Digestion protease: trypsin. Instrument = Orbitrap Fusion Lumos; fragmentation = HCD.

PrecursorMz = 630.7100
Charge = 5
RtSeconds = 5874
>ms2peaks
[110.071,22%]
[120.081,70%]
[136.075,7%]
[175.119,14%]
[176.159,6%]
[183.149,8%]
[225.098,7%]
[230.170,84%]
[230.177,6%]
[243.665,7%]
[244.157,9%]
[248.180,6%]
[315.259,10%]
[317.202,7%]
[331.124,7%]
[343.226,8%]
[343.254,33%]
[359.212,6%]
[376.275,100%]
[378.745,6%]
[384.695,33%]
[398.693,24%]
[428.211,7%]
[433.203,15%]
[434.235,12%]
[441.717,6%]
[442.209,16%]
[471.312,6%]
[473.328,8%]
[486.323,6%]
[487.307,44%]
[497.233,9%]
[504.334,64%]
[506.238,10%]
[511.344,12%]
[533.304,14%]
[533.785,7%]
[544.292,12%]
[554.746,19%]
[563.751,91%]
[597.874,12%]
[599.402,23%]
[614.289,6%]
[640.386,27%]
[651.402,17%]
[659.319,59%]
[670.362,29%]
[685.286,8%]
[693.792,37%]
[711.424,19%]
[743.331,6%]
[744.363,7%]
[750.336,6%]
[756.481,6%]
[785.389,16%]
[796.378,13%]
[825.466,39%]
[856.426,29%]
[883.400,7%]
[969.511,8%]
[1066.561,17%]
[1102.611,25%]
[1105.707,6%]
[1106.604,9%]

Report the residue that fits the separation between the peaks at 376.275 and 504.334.
It works out to 128.059, which fits glutamine (Q) (residue mass 128.059).

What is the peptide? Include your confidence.
[TMT6plex]-EGQDHSQDMELVETRPSGDGTFQK[TMT6plex] 0.99

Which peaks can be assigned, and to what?
y1 376.275; b8++ 563.751; intact tag 230.170; imm. F 120.081; y2 504.334; b4 659.319; y2-NH3 487.307; b10++ 693.792; b5++ 398.693; imm. H 110.071; b8-H2O++ 554.746; y3 651.402; b6++ 442.209; y19+++ 785.389; b6-H2O++ 433.203; b5 796.378; b3 544.292; b7++ 506.238; y2-NH3++ 244.157; b7-H2O++ 497.233; b10-NH3++ 685.286; int HS 225.098; int SQD 331.124; b1 359.212; y2-H2O 486.323; b11++ 750.336

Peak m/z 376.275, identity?
You are looking at y1 at m/z 376.275, which corresponds to the last residue (K), charge 1+.